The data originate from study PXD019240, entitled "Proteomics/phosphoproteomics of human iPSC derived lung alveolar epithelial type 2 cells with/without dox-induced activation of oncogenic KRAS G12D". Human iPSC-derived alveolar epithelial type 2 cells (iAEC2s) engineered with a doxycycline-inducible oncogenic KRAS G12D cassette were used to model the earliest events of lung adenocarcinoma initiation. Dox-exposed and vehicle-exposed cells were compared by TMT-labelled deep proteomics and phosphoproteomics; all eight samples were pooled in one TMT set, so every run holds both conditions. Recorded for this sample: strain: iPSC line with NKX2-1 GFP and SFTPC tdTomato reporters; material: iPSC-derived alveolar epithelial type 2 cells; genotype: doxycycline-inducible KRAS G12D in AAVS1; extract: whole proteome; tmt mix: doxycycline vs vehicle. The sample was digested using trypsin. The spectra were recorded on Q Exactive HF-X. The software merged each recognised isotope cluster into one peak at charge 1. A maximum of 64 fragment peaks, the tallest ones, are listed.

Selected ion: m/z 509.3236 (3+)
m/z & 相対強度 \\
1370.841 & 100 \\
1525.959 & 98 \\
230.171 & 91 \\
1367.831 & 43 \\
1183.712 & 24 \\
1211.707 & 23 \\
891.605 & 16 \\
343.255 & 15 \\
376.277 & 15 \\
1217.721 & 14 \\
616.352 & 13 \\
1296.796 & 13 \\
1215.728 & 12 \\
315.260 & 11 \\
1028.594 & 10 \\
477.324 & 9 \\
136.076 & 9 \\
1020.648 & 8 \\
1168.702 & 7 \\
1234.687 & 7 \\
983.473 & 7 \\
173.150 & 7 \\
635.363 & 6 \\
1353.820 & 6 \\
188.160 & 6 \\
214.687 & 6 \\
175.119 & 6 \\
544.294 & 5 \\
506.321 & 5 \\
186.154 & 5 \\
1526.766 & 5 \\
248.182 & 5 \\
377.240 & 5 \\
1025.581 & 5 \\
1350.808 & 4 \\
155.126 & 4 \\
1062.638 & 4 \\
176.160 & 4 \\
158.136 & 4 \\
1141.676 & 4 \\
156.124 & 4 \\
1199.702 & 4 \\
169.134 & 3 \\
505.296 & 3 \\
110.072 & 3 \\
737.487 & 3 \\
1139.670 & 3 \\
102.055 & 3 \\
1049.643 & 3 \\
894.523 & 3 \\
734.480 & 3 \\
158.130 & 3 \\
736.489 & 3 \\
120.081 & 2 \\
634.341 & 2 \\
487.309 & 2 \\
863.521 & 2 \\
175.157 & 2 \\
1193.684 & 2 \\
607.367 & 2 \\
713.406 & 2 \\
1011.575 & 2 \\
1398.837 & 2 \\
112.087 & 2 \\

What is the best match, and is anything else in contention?
[+229.1629]-LYEGK[+229.1629]TK[+229.1629]
Confidence: 0.95
Lower-ranked matches: nothing close

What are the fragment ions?
102.055,imm E
136.076,imm Y
230.171,intact tag
315.260,a1
343.255,b1
376.277,y1
477.324,y2
506.321,b2
607.367,a3
635.363,b3
891.605,y4
1020.648,y5
1049.643,b5
1183.712,y6
1525.959,prec